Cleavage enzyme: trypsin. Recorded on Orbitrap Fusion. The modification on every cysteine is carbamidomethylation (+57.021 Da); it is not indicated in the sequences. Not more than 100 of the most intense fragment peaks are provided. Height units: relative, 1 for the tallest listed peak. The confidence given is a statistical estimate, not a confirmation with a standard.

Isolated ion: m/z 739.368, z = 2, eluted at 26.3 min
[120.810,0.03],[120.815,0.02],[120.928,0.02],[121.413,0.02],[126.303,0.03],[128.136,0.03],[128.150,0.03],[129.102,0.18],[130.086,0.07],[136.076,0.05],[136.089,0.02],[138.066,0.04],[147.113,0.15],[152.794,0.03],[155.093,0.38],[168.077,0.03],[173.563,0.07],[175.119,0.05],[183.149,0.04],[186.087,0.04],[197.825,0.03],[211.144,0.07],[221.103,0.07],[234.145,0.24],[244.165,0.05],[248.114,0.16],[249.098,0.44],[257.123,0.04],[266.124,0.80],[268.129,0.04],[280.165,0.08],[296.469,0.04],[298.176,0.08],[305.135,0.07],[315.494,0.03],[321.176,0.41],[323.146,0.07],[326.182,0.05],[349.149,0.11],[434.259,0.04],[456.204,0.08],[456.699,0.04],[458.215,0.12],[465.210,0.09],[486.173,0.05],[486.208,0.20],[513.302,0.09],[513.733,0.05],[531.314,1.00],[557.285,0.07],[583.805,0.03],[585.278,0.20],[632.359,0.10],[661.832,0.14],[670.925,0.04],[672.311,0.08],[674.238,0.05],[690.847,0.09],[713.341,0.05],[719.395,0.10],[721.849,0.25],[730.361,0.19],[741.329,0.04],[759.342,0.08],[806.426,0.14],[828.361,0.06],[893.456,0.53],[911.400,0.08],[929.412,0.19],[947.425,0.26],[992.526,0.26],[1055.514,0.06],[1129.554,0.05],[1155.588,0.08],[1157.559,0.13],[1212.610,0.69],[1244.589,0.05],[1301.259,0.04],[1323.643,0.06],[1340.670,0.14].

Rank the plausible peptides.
{"HQGYVSSSTPISSK": 0.99}

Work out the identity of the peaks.
y1-H2O: 129.10
y1-NH3: 130.09
immonium Y: 136.08
y1: 147.11
int(PI-CO): 183.15
int(QG): 186.09
int(PI): 211.14
y2: 234.15
b2-H2O: 248.11
b2-NH3: 249.10
b2: 266.12
int(PIS-H2O): 280.17
int(PIS): 298.18
b3-H2O: 305.14
y3: 321.18
b3: 323.15
int(QGY): 349.15
y4: 434.26
a4: 458.22
b9-H2O^2: 465.21
b4: 486.21
y5-H2O: 513.30
b10-H2O^2: 513.73
y5: 531.31
a5: 557.29
b5: 585.28
y6: 632.36
y13-H2O^2: 661.83
b6: 672.31
y7: 719.40
prec-H2O^2: 730.36
b7-H2O: 741.33
b7: 759.34
y8: 806.43
b8-H2O: 828.36
y9: 893.46
b9-H2O: 929.41
b9: 947.43
y10: 992.53
y11: 1155.59
b11: 1157.56
y12: 1212.61
b12: 1244.59
y13-NH3: 1323.64
y13: 1340.67

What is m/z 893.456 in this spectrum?
Peak at m/z 893.456, assigned y9: the last 9 residues (SSSTPISSK), charge 1+.

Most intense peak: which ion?
At m/z 531.314 the ion is y5, which denotes the last 5 residues (PISSK), charge 1+.

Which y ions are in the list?
y1, y2, y3, y4, y5, y6, y7, y8, y9, y10, y11, y12 and y13.

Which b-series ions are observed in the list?
b2, b3, b4, b5, b6, b7, b9, b11 and b12.